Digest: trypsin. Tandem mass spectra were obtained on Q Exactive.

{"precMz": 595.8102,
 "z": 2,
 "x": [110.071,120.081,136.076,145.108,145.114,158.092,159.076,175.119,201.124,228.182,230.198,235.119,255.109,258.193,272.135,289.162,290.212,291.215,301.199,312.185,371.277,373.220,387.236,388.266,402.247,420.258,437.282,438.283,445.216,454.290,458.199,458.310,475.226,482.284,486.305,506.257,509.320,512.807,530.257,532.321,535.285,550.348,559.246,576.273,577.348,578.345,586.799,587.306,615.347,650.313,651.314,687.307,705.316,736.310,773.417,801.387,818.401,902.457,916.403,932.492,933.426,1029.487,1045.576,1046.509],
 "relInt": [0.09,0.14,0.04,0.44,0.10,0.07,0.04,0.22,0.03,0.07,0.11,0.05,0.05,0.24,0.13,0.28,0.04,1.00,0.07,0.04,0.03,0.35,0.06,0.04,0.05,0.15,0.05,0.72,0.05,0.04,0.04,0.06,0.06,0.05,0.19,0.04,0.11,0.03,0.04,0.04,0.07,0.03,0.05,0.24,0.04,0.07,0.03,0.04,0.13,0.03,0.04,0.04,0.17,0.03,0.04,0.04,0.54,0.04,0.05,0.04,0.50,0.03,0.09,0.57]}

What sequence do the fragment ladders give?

The precursor ion at m/z 595.8102 carries charge 2+, so its neutral mass is 1189.606 Da.

y ions in order from the C-terminus, measured from water plus a proton (19.018):
y1 175.119: +156.101 = R
y2 289.162: +114.043 = N
y? 475.226: +186.064 = a gap, perhaps W, or A + D, or E + G
y? 576.273: +101.047 = T
y? 705.316: +129.043 = E
y? 818.401: +113.085 = L/I
y? 933.426: +115.025 = D
The last y ion falls 257.19 short of MH+, which corresponds to L/I with the terminal +144.10

The b series goes from the N-terminus, and its starting value is a proton (1.007):
b1 258.193: +257.186 = L/I with the terminal +144.10
b2 373.220: +115.027 = D
b3 486.305: +113.085 = L/I
b4 615.347: +129.042 = E
b6 773.417: +158.070 = a gap, perhaps A + S, or G + T
b7 902.457: +129.040 = E
MH+ minus water minus the last b ion: 270.15 = a gap, perhaps N + R

Joining the ladders at b 773.417 and y 475.226: 57.02 = G

Match = [+144.1021]-IDLETGENR, mass (calc.) = 1189.606 Da. The masses do not tell L from I, so that choice is not read from the ladders.

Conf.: firm, 99%
Labelled peaks: 145.108 -> cleaved tag, 158.092 -> y1-NH3, 159.076 -> internal-TG, 175.119 -> y1, 230.198 -> a1, 258.193 -> b1, 272.135 -> y2-NH3, 289.162 -> y2, 373.220 -> b2, 458.199 -> y4-NH3, 458.310 -> a3, 475.226 -> y4, 486.305 -> b3, 559.246 -> y5-NH3, 576.273 -> y5, 586.799 -> prec-H2O 2+, 587.306 -> prec-H2O 2+ iso1, 615.347 -> b4, 687.307 -> y6-H2O, 705.316 -> y6, 773.417 -> b6, 818.401 -> y7, 902.457 -> b7, 916.403 -> y8-NH3, 933.426 -> y8